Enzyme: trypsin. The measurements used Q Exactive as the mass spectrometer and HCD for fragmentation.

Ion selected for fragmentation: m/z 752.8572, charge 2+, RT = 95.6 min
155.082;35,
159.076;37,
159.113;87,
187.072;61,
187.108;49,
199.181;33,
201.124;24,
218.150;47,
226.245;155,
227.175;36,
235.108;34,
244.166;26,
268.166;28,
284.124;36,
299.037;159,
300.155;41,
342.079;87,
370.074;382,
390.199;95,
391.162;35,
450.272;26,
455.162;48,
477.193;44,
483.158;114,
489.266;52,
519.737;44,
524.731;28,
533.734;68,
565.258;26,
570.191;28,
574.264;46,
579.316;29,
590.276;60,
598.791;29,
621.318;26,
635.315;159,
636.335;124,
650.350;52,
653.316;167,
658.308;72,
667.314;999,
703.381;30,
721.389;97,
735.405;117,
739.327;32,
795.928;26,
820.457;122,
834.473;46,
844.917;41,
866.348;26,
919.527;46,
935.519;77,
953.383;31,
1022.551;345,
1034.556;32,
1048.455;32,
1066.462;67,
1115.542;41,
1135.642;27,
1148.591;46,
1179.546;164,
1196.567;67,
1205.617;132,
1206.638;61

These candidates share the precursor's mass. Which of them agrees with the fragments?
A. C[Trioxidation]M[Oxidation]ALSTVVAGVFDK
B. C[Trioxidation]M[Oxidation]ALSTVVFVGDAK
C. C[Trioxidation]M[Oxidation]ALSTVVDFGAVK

Answer: B
How many b and y ions does each candidate match? 10 for A, 13 for B and 10 for C.

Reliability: 90%
Labelled peaks: 218.150 y2 | 390.199 y4 | 489.266 y5 | 636.335 y6 | 735.405 y7 | 834.473 y8 | 935.519 y9 | 1022.551 y10 | 1135.642 y11 | 299.037 b2 | 370.074 b3 | 483.158 b4 | 570.191 b5 | 201.124 y2-NH3 | 342.079 a3 | 455.162 a4